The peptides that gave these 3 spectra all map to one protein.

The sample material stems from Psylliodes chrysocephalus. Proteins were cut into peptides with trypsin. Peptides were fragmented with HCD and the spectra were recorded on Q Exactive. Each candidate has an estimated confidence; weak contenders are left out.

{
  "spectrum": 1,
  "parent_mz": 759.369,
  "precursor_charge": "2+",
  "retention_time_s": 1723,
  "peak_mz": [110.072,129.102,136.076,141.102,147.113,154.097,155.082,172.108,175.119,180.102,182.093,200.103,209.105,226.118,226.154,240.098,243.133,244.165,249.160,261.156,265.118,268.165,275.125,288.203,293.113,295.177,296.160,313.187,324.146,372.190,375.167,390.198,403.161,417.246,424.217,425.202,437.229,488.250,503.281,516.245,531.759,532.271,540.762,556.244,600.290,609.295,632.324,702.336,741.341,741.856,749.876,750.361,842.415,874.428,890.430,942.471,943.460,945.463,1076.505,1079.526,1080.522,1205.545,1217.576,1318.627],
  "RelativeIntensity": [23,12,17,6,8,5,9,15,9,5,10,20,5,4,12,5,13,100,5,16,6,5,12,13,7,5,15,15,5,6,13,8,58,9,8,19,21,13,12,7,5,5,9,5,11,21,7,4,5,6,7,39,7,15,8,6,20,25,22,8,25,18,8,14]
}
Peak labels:
* 147.11 = y1
* 261.16 = y2
* 390.20 = y3
* 503.28 = y4
* 632.32 = y5
* 874.43 = y7
* 945.46 = y8
* 1076.51 = y9
* 1205.55 = y10
* 1318.63 = y11
* 200.10 = b2
* 313.19 = b3
* 129.10 = y1-18
* 372.19 = y3-18
* 182.09 = b2-18
* 295.18 = b3-18
* 296.16 = b3-17
* 424.22 = b4-18
* 425.20 = b4-17
* 556.24 = b5-17
* 172.11 = a2
* 750.36 = p-18^2+
Leading candidate: QALEMANQELENK
Match confidence: 99%
Close rivals: n/a

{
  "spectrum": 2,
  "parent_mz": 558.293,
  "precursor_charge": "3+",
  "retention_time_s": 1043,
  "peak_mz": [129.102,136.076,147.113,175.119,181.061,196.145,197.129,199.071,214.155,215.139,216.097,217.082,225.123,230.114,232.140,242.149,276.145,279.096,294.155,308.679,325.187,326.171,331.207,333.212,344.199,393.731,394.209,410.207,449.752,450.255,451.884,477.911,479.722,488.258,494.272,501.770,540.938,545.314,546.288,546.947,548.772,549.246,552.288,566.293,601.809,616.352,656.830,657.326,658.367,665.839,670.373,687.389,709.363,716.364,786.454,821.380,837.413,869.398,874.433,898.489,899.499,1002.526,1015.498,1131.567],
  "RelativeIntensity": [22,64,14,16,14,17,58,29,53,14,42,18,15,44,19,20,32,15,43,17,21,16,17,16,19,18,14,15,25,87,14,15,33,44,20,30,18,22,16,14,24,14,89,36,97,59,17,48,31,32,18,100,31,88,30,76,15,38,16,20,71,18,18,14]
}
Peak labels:
* 147.11 = y1
* 545.31 = y4
* 616.35 = y5
* 308.68 = y5^2+
* 687.39 = y6
* 344.20 = y6^2+
* 786.45 = y7
* 393.73 = y7^2+
* 1002.53 = y9
* 501.77 = y9^2+
* 1131.57 = y10
* 566.29 = y10^2+
* 601.81 = y11^2+
* 665.84 = y12^2+
* 716.36 = y13^2+
* 477.91 = y13^3+
* 242.15 = b2
* 129.10 = y1-18
* 656.83 = y12-18^2+
* 657.33 = y12-17^2+
* 225.12 = b2-17
* 325.19 = b3-18
* 326.17 = b3-17
* 869.40 = b8-18
* 214.16 = a2
* 552.29 = p-18^3+
* 197.13 = LT-18 internal
* 199.07 = ES-18 internal
* 215.14 = LT internal
* 217.08 = ES internal
* 230.11 = TQ internal
Leading candidate: QLTQAESEVAAQNRK
Match confidence: 99%
Close rivals: n/a

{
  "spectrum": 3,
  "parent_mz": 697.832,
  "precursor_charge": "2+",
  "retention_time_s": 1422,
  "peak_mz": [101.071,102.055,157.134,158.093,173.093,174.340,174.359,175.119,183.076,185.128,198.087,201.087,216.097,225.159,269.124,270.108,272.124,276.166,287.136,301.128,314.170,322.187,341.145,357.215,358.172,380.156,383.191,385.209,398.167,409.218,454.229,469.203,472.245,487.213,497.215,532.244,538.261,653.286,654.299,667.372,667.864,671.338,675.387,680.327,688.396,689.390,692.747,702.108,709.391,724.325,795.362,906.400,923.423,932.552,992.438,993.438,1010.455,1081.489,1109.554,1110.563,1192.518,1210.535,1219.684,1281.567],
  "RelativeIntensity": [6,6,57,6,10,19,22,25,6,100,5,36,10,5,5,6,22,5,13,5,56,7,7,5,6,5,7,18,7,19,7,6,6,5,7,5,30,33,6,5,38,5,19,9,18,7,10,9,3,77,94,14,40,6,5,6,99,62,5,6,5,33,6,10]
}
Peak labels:
* 175.12 = y1
* 322.19 = y2
* 409.22 = y3
* 538.26 = y4
* 653.29 = y5
* 724.33 = y6
* 795.36 = y7
* 923.42 = y8
* 1010.46 = y9
* 1081.49 = y10
* 1210.54 = y11
* 1281.57 = y12
* 185.13 = b2
* 314.17 = b3
* 385.21 = b4
* 472.25 = b5
* 671.34 = b7
* 158.09 = y1-17
* 906.40 = y8-17
* 992.44 = y9-18
* 993.44 = y9-17
* 497.22 = y9-17^2+
* 532.24 = y10-18^2+
* 1192.52 = y11-18
* 454.23 = b5-18
* 157.13 = a2
* 357.22 = a4
* 173.09 = AE-28 internal
* 183.08 = AE-18 internal
* 198.09 = SQ-18 internal
* 201.09 = AE internal
* 216.10 = SQ internal
* 269.12 = ASQ-18 internal
* 272.12 = AEA internal
* 287.14 = ASQ internal
* 358.17 = ASQA internal
* 101.07 = Q immonium
* 102.06 = E immonium
Leading candidate: LAEASQAADESFR
Match confidence: 99%
Close rivals: n/a

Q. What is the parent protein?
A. Tropomyosin (PSYICH_LOCUS13360, A0A9P0GJV2).

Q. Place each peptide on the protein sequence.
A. QALEMANQELENK (62-74), QLTQAESEVAAQNRK (77-91), LAEASQAADESFR (113-125).

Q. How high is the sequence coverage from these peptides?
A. 41 of 288 residues (14%).